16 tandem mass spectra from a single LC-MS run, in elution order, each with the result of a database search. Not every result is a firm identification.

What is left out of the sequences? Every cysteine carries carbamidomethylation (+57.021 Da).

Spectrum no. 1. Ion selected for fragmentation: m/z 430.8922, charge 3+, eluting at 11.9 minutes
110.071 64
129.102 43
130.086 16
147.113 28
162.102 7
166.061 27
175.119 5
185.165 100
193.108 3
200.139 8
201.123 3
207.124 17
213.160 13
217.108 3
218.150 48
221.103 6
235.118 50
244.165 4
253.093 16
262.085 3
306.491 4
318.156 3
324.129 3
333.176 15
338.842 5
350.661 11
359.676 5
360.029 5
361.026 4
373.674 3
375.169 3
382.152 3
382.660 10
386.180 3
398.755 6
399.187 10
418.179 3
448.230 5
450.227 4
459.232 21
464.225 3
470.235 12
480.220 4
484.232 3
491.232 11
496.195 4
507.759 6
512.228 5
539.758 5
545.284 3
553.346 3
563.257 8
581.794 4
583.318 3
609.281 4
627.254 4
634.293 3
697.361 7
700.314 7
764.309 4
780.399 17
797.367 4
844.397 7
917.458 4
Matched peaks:
147.113: y1 +K
218.150: y2 +A
333.176: y3 +D
470.235: y4 +H
583.318: y5 +L
697.361: y6 +N
844.397: y7 +M[Oxidation]
491.232: y8^2 +H
539.758: y9^2 +P
213.160: b2 +LV
129.102: y1-H2O
130.086: y1-NH3
200.139: y2-H2O
201.123: y2-NH3
780.399: y7-CH4SO
917.458: y8-CH4SO
459.232: y8-CH4SO^2
507.759: y9-CH4SO^2
185.165: a2
207.124: PH-CO internal
235.118: PH internal
253.093: HD internal
262.085: M[Oxidation]N internal
324.129: HDA internal
375.169: M[Oxidation]NL internal
382.152: PHM[Oxidation] internal
480.220: NLHD internal
496.195: PHM[Oxidation]N internal
512.228: HM[Oxidation]NL internal
609.281: PHM[Oxidation]NL internal
110.071: immonium H
Ranked matches: {"LVPHM[Oxidation]NLHDAK": 0.99}
Elemental formula: C56H91N17O16S; Theoretical neutral mass: 1289.6550 Da; Order taken from the database: L1-V2

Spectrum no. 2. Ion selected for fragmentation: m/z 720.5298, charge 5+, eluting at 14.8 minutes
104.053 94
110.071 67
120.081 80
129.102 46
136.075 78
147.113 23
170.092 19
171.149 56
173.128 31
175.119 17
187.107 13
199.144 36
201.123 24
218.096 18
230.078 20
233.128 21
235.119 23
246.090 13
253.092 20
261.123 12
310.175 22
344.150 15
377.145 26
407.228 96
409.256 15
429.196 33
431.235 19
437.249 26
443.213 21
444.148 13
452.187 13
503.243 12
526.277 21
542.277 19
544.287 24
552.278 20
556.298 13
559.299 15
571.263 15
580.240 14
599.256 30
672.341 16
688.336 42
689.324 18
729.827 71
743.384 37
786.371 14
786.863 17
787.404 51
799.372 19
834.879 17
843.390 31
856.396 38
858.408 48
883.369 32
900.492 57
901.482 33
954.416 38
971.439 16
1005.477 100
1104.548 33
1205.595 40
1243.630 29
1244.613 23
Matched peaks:
147.113: y1 +K
310.175: y2 +Y
407.228: y3 +P
544.287: y4 +H
672.341: y5 +Q
743.384: y6 +A
858.408: y7 +D
1005.477: y8 +F
503.243: y8^2
1104.548: y9 +V
1205.595: y10 +T
799.372: y14^2
856.396: y15^2 +N
571.263: y15^3
187.107: b2 +VS
437.249: b4 +IH
552.278: b5 +D
883.369: b8 +SED
954.416: b9 +A
729.827: b13^2
786.371: b14^2 +I
843.390: b15^2 +N
129.102: y1-H2O
526.277: y4-H2O
834.879: b15-NH3^2
409.256: a4
173.128: SI-CO internal
201.123: SI internal
218.096: NM-CO internal
230.078: ND internal
233.128: PY-CO internal
235.119: HP internal
246.090: NM internal
253.092: HD internal
261.123: PY internal
377.145: FND internal
452.187: DAQH internal
104.053: immonium M
110.071: immonium H
120.081: immonium F
136.075: immonium Y
Ranked matches: {"VSIHDSEDAKFNDINMANGN[Deamidated]GYTVFDAQHPYK": 0.75, "VSIHDSEDAKFNDINMAN[Deamidated]GNGYTVFDAQHPYK": 0.15}

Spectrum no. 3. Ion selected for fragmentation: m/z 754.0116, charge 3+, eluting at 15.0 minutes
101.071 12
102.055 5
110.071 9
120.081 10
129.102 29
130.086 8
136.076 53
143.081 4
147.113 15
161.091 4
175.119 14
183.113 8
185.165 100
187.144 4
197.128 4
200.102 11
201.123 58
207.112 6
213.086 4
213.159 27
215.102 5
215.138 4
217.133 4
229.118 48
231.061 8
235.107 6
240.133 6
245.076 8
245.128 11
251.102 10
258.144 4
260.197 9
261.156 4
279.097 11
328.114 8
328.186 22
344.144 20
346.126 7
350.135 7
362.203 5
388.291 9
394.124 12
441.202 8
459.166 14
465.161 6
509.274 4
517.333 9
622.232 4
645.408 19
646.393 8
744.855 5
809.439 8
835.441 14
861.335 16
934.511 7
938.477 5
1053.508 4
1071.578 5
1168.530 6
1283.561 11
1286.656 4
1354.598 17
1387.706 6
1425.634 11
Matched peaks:
147.113: y1 +K
260.197: y2 +L
388.291: y3 +K
517.333: y4 +E
809.439: y6 +YE
938.477: y7 +E
1053.508: y8 +D
1168.530: y9 +D
1283.561: y10 +D
1354.598: y11 +A
1425.634: y12 +A
213.159: b2 +IV
328.186: b3 +D
129.102: y1-H2O
130.086: y1-NH3
185.165: a2
344.144: DLD internal
350.135: DYA internal
394.124: DDY internal
465.161: DDYA internal
102.055: immonium E
136.076: immonium Y
Ranked matches: {"IVDLDDYAADDDEYEEKLK at M+1": 0.99}
Elemental formula: C98H147N21O40; Theoretical neutral mass: 2258.0114 Da; Order taken from the database: I1-V2, L4-Y7, Y14-E15

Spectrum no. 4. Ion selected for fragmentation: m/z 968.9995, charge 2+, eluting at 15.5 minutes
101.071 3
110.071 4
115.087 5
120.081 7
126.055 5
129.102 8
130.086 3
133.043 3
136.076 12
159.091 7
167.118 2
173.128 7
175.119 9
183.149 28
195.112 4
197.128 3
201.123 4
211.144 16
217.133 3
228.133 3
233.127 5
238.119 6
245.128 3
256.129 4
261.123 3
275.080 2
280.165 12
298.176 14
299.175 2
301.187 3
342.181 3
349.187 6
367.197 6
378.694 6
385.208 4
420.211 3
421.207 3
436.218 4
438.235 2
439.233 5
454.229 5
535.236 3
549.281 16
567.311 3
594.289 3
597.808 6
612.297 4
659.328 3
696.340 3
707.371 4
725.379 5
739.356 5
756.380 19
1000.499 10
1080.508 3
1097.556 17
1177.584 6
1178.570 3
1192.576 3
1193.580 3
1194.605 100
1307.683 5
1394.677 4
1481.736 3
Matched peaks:
175.119: y1 +R
659.328: y5
756.380: y6 +P
1000.499: y8 +PF
1097.556: y9 +P
549.281: y9^2
1194.605: y10 +P
597.808: y10^2
1307.683: y11 +L
256.129: b3 +GTP
739.356: y6-NH3
1177.584: y10-NH3
238.119: b3-H2O
438.235: b5-H2O
612.297: b7-H2O
725.379: b8-H2O
228.133: a3
167.118: PP-CO internal
173.128: IS-CO internal
183.149: PI-CO internal
195.112: PP internal
201.123: IS internal
211.144: PI internal
217.133: PF-CO internal
245.128: PF internal
275.080: CN internal
280.165: PIS-H2O internal
298.176: PIS internal
342.181: PPF internal
385.208: PISS internal
439.233: PPPF internal
120.081: immonium F
133.043: immonium C(cam)
Ranked matches: {"GTPISSSLPPPFPPCNLR": 0.99}
Elemental formula: C87H137N23O25S; Theoretical neutral mass: 1935.9877 Da; Order taken from the database: G1-P3, I4-S7, P11-F12, P14-L17

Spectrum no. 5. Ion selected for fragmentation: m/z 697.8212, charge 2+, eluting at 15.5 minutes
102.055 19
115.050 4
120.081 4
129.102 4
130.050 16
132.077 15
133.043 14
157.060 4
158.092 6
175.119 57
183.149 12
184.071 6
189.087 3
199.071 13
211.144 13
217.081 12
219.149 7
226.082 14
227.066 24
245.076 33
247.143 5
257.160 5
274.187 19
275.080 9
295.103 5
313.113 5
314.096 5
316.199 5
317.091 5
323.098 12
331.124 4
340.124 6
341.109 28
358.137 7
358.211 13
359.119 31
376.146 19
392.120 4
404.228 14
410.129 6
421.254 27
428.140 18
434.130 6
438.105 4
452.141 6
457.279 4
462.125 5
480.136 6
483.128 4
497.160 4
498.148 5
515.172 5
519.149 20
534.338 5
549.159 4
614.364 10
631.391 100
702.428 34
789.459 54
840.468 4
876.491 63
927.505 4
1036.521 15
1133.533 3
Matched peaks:
175.119: y1 +R
274.187: y2 +V
421.254: y3 +F
534.338: y4 +I
631.391: y5 +P
702.428: y6 +A
789.459: y7 +S
876.491: y8 +S
1036.521: y9 +C
245.076: b2 +[Formyl]-SE
359.119: b3 +N
519.149: b4 +C
158.092: y1-NH3
257.160: y2-NH3
404.228: y3-NH3
614.364: y5-NH3
1133.533: y10-NH3
227.066: b2-H2O
341.109: b3-H2O
217.081: a2
331.124: a3
183.149: PI-CO internal
211.144: PI internal
219.149: FV-CO internal
247.143: FV internal
275.080: NC internal
358.211: PIF internal
457.279: PIFV internal
102.055: immonium E
120.081: immonium F
133.043: immonium C(cam)
Ranked matches: {"[Formyl]-SENCSSAPIFVR": 0.90}
Elemental formula: C58H91N17O21S; Theoretical neutral mass: 1393.6296 Da; Order taken from the database: S1-E2

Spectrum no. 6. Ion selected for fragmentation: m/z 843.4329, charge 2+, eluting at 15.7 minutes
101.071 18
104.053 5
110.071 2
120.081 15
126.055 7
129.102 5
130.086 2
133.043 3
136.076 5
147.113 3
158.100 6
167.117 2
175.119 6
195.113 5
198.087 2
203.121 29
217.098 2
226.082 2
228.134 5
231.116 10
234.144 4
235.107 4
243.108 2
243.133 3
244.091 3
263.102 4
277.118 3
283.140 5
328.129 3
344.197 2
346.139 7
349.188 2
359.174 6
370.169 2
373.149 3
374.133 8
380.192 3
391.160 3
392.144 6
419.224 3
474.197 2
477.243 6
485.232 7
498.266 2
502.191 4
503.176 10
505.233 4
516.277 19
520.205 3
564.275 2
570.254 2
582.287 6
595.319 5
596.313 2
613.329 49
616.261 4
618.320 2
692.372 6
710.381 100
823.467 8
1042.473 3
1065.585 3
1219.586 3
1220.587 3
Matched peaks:
147.113: y1 +K
234.144: y2 +S
419.224: y4 +GQ
516.277: y5 +P
613.329: y6 +P
710.381: y7 +P
823.467: y8 +L
1065.585: y10 +EL
231.116: b2 +MV
359.174: b3 +Q
474.197: b4 +N[Deamidated]
129.102: y1-H2O
130.086: y1-NH3
498.266: y5-H2O
595.319: y6-H2O
692.372: y7-H2O
203.121: a2
167.117: PP-CO internal
195.113: PP internal
228.134: VQ internal
235.107: N[Deamidated]F-CO internal
243.133: EL internal
244.091: QN[Deamidated] internal
263.102: N[Deamidated]F internal
277.118: FE internal
283.140: PGQ internal
349.188: PPPG internal
370.169: PGQS internal
374.133: N[Deamidated]FE-H2O internal
380.192: PPGQ internal
391.160: QN[Deamidated]F internal
392.144: N[Deamidated]FE internal
477.243: PPPGQ internal
520.205: QN[Deamidated]FE internal
564.275: PPPGQS internal
101.071: immonium Q
104.053: immonium M
120.081: immonium F
Ranked matches: {"MVQN[Deamidated]FELLPPPGQSK": 0.98}
Elemental formula: C76H120N18O23S; Theoretical neutral mass: 1684.8494 Da; Order taken from the database: M1-V2, E6-L7, G12-Q13

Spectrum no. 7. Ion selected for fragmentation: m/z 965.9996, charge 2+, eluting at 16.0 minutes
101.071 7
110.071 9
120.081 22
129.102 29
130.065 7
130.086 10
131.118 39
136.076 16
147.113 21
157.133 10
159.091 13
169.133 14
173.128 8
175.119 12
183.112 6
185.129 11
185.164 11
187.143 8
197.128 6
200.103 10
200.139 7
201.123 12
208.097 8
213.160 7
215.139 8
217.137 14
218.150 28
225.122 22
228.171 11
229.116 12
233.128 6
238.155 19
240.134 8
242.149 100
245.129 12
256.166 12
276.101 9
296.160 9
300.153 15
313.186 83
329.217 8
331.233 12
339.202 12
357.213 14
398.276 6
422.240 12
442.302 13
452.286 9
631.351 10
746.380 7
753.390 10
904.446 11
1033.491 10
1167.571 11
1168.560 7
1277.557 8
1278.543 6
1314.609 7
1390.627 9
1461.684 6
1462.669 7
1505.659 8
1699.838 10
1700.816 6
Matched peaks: none made
Ranked matches: none found

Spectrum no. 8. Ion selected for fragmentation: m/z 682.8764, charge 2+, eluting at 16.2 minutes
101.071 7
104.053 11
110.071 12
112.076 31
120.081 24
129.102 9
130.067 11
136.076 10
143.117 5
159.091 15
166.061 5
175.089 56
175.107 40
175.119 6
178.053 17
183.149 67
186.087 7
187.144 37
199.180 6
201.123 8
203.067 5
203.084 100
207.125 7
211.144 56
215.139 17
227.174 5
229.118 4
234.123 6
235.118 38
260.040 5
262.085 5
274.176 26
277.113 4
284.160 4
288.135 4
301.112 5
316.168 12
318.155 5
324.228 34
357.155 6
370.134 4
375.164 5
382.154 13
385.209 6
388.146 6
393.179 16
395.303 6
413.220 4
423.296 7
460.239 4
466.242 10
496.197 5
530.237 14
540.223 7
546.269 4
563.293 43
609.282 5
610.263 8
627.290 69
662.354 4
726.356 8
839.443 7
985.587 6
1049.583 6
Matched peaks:
393.179: y3 +M[Oxidation]NL
530.237: y4 +H
627.290: y5 +P
726.356: y6 +V
839.443: y7 +L
1049.583: y9 +PL
203.084: b2 +MA
316.168: b3 +I
413.220: b4 +P
229.118: y2-NH3
466.242: y4-CH4SO
563.293: y5-CH4SO
610.263: y5-NH3
985.587: y9-CH4SO
175.089: a2
324.228: IPL internal
382.154: PHM[Oxidation] internal
423.296: PLLV internal
496.197: PHM[Oxidation]N internal
104.053: immonium M
110.071: immonium H
Ranked matches: {"MAIPLLVPHM[Oxidation]NL": 0.99}
Elemental formula: C62H105N15O15S2; Theoretical neutral mass: 1363.7356 Da; Order taken from the database: M1-A2, M10-L12

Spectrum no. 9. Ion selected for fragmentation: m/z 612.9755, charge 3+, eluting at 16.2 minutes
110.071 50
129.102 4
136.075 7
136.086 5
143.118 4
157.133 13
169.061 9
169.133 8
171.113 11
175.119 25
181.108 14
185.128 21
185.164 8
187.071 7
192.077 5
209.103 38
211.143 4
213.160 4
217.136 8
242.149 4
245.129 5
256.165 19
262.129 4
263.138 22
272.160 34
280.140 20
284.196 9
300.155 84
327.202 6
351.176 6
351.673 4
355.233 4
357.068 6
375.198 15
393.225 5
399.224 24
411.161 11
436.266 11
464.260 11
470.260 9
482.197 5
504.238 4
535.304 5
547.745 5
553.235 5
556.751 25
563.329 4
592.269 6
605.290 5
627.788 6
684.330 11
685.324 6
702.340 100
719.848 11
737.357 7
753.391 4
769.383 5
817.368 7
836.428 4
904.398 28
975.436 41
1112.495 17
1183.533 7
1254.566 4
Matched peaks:
175.119: y1 +R
375.198: y3 +AE
504.238: y4 +E
605.290: y5 +T
702.340: y6 +P
351.673: y6^2
817.368: y7 +D
904.398: y8 +S
975.436: y9 +A
1112.495: y10 +H
556.751: y10^2
1183.533: y11 +A
592.269: y11^2
1254.566: y12 +A
627.788: y12^2
684.330: y13^2 +L
719.848: y14^2 +A
769.383: y15^2 +V
187.071: b2 +[Formyl]-SA
300.155: b3 +L
399.224: b4 +V
470.260: b5 +A
547.745: y10-H2O^2
169.061: b2-H2O
272.160: a3
143.118: VA-CO internal
157.133: AL-CO internal
171.113: VA internal
181.108: AH-CO internal
185.128: AL internal
185.164: LV-CO internal
209.103: AH internal
213.160: LV internal
256.165: ALA internal
280.140: AAH internal
284.196: ALV internal
327.202: ALAA internal
351.176: AAHA internal
355.233: ALVA internal
393.225: LAAH internal
411.161: HASD internal
110.071: immonium H
Ranked matches: {"[Formyl]-SALVALAAHASDPTEAER": 0.90}
Elemental formula: C77H125N23O29; Theoretical neutral mass: 1835.9014 Da; Order taken from the database: S1-A2, A16-E17

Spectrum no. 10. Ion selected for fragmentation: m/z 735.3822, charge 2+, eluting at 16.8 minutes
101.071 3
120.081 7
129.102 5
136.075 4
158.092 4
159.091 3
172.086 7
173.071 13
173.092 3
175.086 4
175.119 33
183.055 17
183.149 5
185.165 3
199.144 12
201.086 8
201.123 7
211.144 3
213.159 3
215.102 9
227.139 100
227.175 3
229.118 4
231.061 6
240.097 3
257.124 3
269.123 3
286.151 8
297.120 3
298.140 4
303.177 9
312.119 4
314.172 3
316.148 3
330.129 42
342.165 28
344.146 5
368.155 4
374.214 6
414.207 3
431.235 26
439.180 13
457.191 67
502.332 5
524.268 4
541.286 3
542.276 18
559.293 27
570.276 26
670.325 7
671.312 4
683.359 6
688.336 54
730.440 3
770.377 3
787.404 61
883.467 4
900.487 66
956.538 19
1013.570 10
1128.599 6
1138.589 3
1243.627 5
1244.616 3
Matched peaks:
175.119: y1 +R
303.177: y2 +Q
374.214: y3 +A
431.235: y4 +G
559.293: y5 +Q
688.336: y6 +E
787.404: y7 +V
900.487: y8 +L
1013.570: y9 +I
1128.599: y10 +D
1243.627: y11 +D
227.139: b2 +[Formyl]-VV
342.165: b3 +D
457.191: b4 +D
570.276: b5 +I
683.359: b6 +L
158.092: y1-NH3
286.151: y2-NH3
414.207: y4-NH3
670.325: y6-H2O
671.312: y6-NH3
770.377: y7-NH3
883.467: y8-NH3
439.180: b4-H2O
199.144: a2
314.172: a3
185.165: LV-CO internal
201.123: DI-CO internal
213.159: LV internal
215.102: VD internal
227.175: IL internal
229.118: DI internal
231.061: DD internal
257.124: QGA internal
330.129: VDD internal
344.146: DDI internal
101.071: immonium Q
Ranked matches: {"[Formyl]-VVDDILVEQGAQR": 0.90}
Elemental formula: C62H104N18O23; Theoretical neutral mass: 1468.7522 Da; Order taken from the database: V1-V2

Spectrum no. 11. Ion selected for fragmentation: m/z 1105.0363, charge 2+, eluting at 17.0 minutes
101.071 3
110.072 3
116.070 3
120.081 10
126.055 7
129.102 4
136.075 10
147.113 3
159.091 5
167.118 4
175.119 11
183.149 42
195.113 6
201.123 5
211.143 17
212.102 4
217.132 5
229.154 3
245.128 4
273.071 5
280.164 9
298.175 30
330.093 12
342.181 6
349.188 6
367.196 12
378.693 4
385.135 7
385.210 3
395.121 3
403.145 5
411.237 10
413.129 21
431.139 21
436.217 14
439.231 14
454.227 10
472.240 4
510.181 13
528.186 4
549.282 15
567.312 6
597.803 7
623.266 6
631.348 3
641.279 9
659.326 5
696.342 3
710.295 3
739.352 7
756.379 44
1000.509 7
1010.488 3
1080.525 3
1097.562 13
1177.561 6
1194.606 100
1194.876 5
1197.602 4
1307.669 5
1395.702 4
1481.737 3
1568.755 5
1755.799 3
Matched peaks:
175.119: y1 +R
659.326: y5
756.379: y6 +P
1000.509: y8 +PF
1097.562: y9 +P
1194.606: y10 +P
597.803: y10^2
1307.669: y11 +L
1481.737: y13 +SS
273.071: b2 +[Formyl]-ED
330.093: b3 +G
431.139: b4 +T
528.186: b5 +P
641.279: b6 +I
739.352: y6-NH3
1080.525: y9-NH3
1177.561: y10-NH3
413.129: b4-H2O
510.181: b5-H2O
623.266: b6-H2O
710.295: b7-H2O
403.145: a4
167.118: PP-CO internal
183.149: PI-CO internal
195.113: PP internal
201.123: IS internal
211.143: PI internal
217.132: PF-CO internal
245.128: PF internal
280.164: PIS-H2O internal
298.175: PIS internal
342.181: PPF internal
439.231: PPPF internal
472.240: PISSS internal
120.081: immonium F
Ranked matches: {"[Formyl]-EDGTPISSSLPPPFPPCNLR": 0.90}
Elemental formula: C97H149N25O32S; Theoretical neutral mass: 2208.0521 Da; Order taken from the database: E1-D2, P13-F14, P16-L19

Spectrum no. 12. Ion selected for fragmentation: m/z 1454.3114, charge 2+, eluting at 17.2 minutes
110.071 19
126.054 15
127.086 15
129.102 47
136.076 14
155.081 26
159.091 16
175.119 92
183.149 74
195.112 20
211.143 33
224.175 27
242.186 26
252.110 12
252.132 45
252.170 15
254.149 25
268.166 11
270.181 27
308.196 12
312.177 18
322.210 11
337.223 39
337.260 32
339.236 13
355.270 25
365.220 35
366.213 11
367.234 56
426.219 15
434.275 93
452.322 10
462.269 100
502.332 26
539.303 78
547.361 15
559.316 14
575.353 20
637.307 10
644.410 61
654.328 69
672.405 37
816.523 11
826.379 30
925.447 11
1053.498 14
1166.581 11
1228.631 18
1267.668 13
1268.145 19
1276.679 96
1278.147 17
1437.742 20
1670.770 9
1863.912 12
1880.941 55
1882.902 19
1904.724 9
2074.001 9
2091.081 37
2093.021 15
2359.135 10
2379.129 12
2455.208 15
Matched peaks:
175.119: y1 +R
312.177: y2 +H
426.219: y3 +N
539.303: y4 +L
654.328: y5 +D
826.379: y7 +GD
925.447: y8 +V
1053.498: y9 +Q
1166.581: y10 +L
1880.941: y16
2091.081: y18 +PI
1276.679: y23^2
242.186: b2 +LK
355.270: b3 +L
452.322: b4 +P
816.523: b8
637.307: y5-NH3
1863.912: y16-NH3
1267.668: y23-H2O^2
1268.145: y23-NH3^2
224.175: b2-H2O
337.260: b3-H2O
127.086: PG-CO internal
155.081: PG internal
183.149: LP-CO internal
195.112: PP internal
211.143: LP internal
252.110: NH internal
252.132: PPG internal
268.166: GPI internal
308.196: LPP internal
339.236: KLP internal
365.220: LPPG internal
462.269: PPGPI internal
575.353: PGPIPI internal
110.071: immonium H
159.091: immonium W
Ranked matches: {"LKLPPGPIPIPIFGNWLQVGDDLNHR at M+1": 0.98}
Elemental formula: C137H212N36O34; Theoretical neutral mass: 2905.5967 Da; Order taken from the database: L1-K2, P5-I8, P9-I10, P11-W16, G20-D21

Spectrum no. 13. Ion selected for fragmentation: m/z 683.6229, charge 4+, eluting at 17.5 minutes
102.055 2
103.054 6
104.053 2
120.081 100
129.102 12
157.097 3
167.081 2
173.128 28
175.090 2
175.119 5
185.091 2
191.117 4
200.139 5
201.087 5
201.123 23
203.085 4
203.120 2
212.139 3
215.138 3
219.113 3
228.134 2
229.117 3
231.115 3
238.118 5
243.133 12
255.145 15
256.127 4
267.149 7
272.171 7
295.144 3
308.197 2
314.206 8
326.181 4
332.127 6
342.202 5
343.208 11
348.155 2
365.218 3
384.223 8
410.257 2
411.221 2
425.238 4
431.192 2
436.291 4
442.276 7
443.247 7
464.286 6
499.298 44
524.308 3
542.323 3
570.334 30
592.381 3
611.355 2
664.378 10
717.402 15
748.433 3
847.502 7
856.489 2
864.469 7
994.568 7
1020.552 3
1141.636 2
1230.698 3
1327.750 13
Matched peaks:
175.119: y1 +R
272.171: y2 +P
343.208: y3 +A
442.276: y4 +V
499.298: y5 +G
570.334: y6 +A
717.402: y7 +F
864.469: y8 +F
1020.552: y10 +GV
1230.698: y12 +PL
1327.750: y13 +P
664.378: y13^2
201.123: b2 +SL
314.206: b3 +L
443.247: b4 +E
542.323: b5 +V
255.145: y2-NH3
326.181: y3-NH3
425.238: b4-H2O
524.308: b5-H2O
173.128: a2
129.102: GV-CO internal
157.097: GV internal
167.081: PS-H2O internal
175.090: MA-CO internal
185.091: PS internal
191.117: FA-CO internal
200.139: AK internal
201.087: AE internal
203.085: MA internal
203.120: VM-CO internal
215.138: LE-CO internal
219.113: FA internal
228.134: AGV internal
229.117: EV internal
231.115: VM internal
238.118: PSA-H2O internal
243.133: LE internal
256.127: PSA internal
267.149: FF-CO internal
295.144: FF internal
308.197: PPL internal
332.127: MAE internal
342.202: LEV internal
348.155: AEF internal
365.218: PPLG internal
384.223: PSAK internal
431.192: EVMA internal
436.291: KPPL internal
464.286: PPLGV internal
611.355: PPLGVF internal
102.055: immonium E
104.053: immonium M
120.081: immonium F
Ranked matches: {"SLLEVMAEFPSAKPPLGVFFAGVAPR at M+1": 0.99}
Elemental formula: C129H200N30O33S; Theoretical neutral mass: 2729.4615 Da; Order taken from the database: S1-L2, M6-K13, P15-L16, G17-V18

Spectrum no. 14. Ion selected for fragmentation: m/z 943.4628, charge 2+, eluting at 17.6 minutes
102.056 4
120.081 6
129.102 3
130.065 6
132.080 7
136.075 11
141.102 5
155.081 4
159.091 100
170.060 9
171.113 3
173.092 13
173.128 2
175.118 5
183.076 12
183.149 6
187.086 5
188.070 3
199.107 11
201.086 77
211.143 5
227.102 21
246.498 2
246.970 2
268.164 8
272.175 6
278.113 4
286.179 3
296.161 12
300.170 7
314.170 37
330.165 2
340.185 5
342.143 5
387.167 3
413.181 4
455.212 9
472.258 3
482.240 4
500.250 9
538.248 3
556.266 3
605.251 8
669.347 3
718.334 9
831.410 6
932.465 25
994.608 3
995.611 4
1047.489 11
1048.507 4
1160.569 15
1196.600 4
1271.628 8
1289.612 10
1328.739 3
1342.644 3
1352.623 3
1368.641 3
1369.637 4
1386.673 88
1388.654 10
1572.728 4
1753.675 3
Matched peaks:
605.251: y5
718.334: y6 +L
831.410: y7 +I
932.465: y8 +T
1047.489: y9 +D
1160.569: y10 +L
1289.612: y11 +E
1386.673: y12 +P
1572.728: y13 +W
201.086: b2 +EA
314.170: b3 +L
500.250: b4 +W
1368.641: y12-H2O
1369.637: y12-NH3
183.076: b2-H2O
296.161: b3-H2O
482.240: b4-H2O
102.056: a1
173.092: a2
286.179: a3
199.107: PE-CO internal
227.102: PE internal
272.175: LW-CO internal
300.170: LW internal
330.165: LDT internal
340.185: PEL internal
413.181: WPE internal
455.212: PELD internal
669.347: PELDTI internal
159.091: immonium W
Ranked matches: {"EALWPELDTILREEGD": 0.99}
Elemental formula: C83H128N20O30; Theoretical neutral mass: 1884.9105 Da; Order taken from the database: E1-A2, R12-D16

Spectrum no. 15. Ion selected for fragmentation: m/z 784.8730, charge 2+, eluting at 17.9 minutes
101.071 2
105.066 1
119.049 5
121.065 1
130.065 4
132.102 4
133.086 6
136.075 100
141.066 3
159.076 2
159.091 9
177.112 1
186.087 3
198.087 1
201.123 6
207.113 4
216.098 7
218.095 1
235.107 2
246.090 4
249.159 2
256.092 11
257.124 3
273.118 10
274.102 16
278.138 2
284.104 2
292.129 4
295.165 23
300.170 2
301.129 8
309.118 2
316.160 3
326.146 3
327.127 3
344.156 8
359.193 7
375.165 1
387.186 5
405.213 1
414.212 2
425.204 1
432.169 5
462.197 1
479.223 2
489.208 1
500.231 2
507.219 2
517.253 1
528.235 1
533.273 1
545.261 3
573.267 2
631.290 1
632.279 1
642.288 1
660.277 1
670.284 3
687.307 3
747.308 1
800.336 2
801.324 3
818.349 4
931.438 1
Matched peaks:
132.102: y1 +L
295.165: y2 +Y
159.076: b2 +AS
274.102: b3 +D
387.186: b4 +I
573.267: b5 +W
687.307: b6 +N
818.349: b7 +M
931.438: b8 +I
405.213: y4-H2O
141.066: b2-H2O
256.092: b3-H2O
670.284: b6-NH3
800.336: b7-H2O
801.324: b7-NH3
359.193: a4
186.087: QG internal
198.087: SQ-H2O internal
201.123: IS internal
207.113: AY-CO internal
216.098: SQ internal
218.095: NM-CO internal
235.107: AY internal
246.090: NM internal
257.124: QGA internal
273.118: SQG internal
292.129: GAY internal
300.170: IW internal
301.129: WN internal
344.156: SQGA internal
414.212: IWN internal
432.169: WNM internal
101.071: immonium Q
136.075: immonium Y
159.091: immonium W
Ranked matches: {"ASDIWNMISQGAYL": 0.99}
Elemental formula: C70H105N17O22S; Theoretical neutral mass: 1567.7341 Da; Order taken from the database: A1-S2, S9-A12

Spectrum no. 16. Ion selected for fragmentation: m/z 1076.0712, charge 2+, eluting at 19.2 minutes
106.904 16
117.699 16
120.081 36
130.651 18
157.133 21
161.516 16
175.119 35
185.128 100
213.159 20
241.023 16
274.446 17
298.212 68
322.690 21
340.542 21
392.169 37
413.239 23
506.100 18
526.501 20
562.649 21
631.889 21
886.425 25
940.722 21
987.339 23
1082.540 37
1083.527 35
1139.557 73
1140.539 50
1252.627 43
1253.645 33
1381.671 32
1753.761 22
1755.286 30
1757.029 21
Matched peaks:
175.119: y1 +R
392.169: y3 +GC
1082.540: y9
1139.557: y10 +G
1252.627: y11 +L
1381.671: y12 +E
185.128: b2 +LA
298.212: b3 +L
157.133: a2
213.159: LV internal
413.239: ALVE internal
120.081: immonium F
Ranked matches: {"LALVESGVELGPSVLFFGCR at M+1": 0.90}
Elemental formula: C98H156N24O28S; Theoretical neutral mass: 2149.1242 Da; Order taken from the database: L1-A2, V4-V8, P12-F17, G18-C19

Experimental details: The protease used was trypsin. MS instrument: Q Exactive.